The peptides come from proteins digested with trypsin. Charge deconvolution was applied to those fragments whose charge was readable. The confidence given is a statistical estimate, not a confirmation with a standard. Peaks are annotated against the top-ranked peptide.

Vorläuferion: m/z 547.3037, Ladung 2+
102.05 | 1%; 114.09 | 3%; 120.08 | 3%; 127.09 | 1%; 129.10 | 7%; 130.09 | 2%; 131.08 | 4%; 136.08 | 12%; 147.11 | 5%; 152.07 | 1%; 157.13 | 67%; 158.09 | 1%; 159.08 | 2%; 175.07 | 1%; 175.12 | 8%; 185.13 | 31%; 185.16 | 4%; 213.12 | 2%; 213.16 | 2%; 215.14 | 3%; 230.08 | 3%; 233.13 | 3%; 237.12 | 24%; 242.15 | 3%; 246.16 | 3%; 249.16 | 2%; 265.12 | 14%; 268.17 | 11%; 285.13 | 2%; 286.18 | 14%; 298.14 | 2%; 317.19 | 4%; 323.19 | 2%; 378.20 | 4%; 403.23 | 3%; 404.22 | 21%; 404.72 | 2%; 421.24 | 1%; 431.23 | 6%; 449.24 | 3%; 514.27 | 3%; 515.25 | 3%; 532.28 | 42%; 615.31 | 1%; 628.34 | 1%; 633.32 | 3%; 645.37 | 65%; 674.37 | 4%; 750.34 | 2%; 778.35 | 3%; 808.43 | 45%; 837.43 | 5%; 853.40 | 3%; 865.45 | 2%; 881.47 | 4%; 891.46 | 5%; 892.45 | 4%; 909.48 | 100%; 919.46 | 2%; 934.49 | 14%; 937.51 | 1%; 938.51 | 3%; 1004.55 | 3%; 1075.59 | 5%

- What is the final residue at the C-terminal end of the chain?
  R (arginine).

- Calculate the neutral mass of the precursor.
  Computed: 1092.593 Da. Method: (m/z − 1.00728) × 2.

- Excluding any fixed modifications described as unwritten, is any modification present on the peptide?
  Nope.

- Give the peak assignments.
  y1 175.12
y2 246.16
y3 317.19
y4 404.22
y5 532.28
y6 645.37
y6++ 323.19
y7 808.43
y7++ 404.72
y8 909.48
b2 185.13
b3 286.18
b4 449.24
y1-NH3 158.09
y5-H2O 514.27
y5-NH3 515.25
y6-NH3 628.34
y8-H2O 891.46
y8-NH3 892.45
y9-H2O 1004.55
b3-H2O 268.17
b4-H2O 431.23
a2 157.13
a4 421.24
internal SA-CO 131.08
internal SA 159.08
internal IT 215.14
internal TY-CO 237.12
internal LQ 242.15
internal TY 265.12
internal ITY 378.20
immonium Y 136.08

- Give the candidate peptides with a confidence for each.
  1) AITYLQSAAR, probability 99%

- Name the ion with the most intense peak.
  m/z 909.48 is identified as y8, representing the last 8 residues (TYLQSAAR), charge 1+.

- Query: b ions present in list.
  b2, b3 and b4.